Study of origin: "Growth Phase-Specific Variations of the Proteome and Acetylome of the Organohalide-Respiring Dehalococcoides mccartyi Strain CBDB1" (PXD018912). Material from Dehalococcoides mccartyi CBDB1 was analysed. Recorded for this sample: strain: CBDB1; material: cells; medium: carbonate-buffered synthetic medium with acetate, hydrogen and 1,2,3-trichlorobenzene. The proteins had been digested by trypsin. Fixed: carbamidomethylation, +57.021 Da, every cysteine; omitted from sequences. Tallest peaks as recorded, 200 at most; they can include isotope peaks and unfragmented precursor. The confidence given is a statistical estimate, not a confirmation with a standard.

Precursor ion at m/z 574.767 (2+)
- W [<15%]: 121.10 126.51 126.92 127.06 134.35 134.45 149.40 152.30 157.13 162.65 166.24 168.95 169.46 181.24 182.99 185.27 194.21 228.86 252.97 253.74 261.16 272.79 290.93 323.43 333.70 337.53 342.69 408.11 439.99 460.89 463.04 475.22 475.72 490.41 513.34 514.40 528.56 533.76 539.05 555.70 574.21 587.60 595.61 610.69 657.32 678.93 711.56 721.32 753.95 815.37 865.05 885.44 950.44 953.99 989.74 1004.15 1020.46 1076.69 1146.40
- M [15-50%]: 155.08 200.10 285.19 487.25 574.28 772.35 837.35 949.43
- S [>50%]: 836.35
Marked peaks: b3 = 200.10, y2 = 261.16, y8(2+) = 475.22, y8(2+) isotope = 475.72, y4 = 487.25, y6-CH4SO = 657.32, y6 = 721.32, y7-CH4SO = 772.35, y7 = 836.35, y7 isotope = 837.35, y8 = 949.43, y8 isotope = 950.44, y9 = 1020.46
Top candidate: AGAIDM[+15.9949]SPENK (99%)
Mods: oxidation on M6 | Share of listed intensity explained: 46% | Bond coverage: 6 of 10 | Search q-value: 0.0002 | Protein match: DNA-directed RNA polymerase subunit beta (rpoB, Q3ZX01) | Observed mass: 1147.519 Da | Residues the ladder does not order: A1-G2, M6-S7, P8-E9, N10-K11